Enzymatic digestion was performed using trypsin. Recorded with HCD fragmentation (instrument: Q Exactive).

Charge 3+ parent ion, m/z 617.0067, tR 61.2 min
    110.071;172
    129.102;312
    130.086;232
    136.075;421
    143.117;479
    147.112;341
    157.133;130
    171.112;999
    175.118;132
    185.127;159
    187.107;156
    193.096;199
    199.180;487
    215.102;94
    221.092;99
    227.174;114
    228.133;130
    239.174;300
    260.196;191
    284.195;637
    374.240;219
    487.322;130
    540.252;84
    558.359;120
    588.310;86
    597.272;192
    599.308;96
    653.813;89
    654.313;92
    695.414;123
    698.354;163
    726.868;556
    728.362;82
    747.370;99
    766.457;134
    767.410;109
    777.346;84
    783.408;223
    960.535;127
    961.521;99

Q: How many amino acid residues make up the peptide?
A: 18 residues in total.

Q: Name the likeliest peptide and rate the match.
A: VAIIGYGSQGHAHALNLK
Probability correct: 99%
Not ruled out: n/a

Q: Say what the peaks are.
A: {"imm(H)": 110.071, "y1-H2O+": 129.102, "y1-NH3+": 130.086, "imm(Y)": 136.075, "a2+": 143.117, "y1+": 147.112, "int AI-CO": 157.133, "b2+": 171.112, "int AI": 185.127, "int GY-CO": 193.096, "int II-CO": 199.180, "int GY": 221.092, "int II": 227.174, "int LN": 228.133, "y2+": 260.196, "b3+": 284.195, "y3+": 374.240, "y4+": 487.322, "y5+": 558.359, "y11++": 588.310, "y6+": 695.414, "y13++": 698.354, "y14++": 726.868, "y7+": 766.457, "y15++": 783.408, "y9+": 960.535}

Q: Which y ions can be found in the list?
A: y1, y2, y3, y4, y5, y6, y7, y9, y11, y13, y14 and y15.

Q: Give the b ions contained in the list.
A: b2 and b3.

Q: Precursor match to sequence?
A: Using the theoretical m/z of 617.0075, one obtains an error of -1.3 ppm.

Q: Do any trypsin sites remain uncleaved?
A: It has none.